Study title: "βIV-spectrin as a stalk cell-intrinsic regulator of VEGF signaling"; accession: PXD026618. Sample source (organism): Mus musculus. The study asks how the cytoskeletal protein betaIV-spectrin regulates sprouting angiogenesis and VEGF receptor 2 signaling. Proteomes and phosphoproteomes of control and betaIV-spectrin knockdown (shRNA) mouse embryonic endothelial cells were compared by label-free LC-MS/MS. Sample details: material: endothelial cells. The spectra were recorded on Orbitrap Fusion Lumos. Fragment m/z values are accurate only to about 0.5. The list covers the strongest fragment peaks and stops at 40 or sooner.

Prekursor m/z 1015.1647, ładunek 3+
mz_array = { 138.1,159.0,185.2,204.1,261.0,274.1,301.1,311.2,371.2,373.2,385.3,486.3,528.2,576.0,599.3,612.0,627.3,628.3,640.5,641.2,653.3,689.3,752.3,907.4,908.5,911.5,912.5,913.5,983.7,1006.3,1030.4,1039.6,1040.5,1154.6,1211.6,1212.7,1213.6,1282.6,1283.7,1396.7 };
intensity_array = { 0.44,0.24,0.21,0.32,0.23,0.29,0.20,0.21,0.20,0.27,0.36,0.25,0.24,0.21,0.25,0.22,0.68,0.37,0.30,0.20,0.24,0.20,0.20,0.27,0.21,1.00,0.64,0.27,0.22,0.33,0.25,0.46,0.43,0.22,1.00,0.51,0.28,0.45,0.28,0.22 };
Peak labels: nothing assigned
Top hit: no peptide assigned
Neutral mass: 3042.472 Da